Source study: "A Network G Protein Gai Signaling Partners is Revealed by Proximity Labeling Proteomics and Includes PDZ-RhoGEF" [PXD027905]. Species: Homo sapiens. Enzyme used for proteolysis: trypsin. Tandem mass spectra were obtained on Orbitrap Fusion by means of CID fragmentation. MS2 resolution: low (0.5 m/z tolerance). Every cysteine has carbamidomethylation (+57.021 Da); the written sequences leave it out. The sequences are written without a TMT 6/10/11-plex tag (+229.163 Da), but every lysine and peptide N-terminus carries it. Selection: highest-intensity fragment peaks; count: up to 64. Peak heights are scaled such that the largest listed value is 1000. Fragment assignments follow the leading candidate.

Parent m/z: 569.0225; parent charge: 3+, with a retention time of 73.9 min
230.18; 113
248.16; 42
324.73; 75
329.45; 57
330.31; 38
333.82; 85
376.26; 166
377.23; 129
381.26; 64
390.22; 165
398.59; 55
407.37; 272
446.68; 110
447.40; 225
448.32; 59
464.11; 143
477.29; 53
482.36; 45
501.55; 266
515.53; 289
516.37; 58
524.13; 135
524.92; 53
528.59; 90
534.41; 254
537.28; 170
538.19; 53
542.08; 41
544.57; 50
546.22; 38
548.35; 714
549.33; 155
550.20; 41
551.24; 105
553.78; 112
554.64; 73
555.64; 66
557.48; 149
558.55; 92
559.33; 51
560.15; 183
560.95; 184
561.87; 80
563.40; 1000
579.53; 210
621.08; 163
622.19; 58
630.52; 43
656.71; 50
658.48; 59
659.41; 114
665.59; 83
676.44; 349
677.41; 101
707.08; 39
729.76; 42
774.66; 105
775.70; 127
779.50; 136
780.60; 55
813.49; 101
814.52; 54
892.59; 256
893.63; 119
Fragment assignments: b4 2+ = 333.82, y1 = 376.26, b5 2+ = 390.22, y5 2+ = 407.37, b6 2+ = 446.68, y2 = 447.40, y2 isotope = 448.32, y6 2+ = 464.11, b7 2+ = 515.53, y3 = 548.35, y3 isotope = 549.33, precursor-H2O 3+ = 563.40, b8 2+ = 579.53, b9-H2O 2+ = 621.08, y4-H2O = 658.48, y4-NH3 = 659.41, b10 2+ = 665.59, y4 = 676.44, y4 isotope = 677.41, b5 = 779.50, b5 isotope = 780.60, y5 = 813.49, y5 isotope = 814.52, b6 = 892.59, b6 isotope = 893.63
Possible identities:
1) VVHTILHQTAK (confidence 99%)
PTMs: only the fixed ones | Formula: C72[13C]8H135N19[15N]2O19 | Calculated mass: 1704.0452 Da | Explained intensity: 60% | Bond coverage: 7 of 10 | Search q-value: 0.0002 | Protein's organism: Homo sapiens | Measured neutral mass: 1704.046 Da | Stretches of unproven order: V1-T4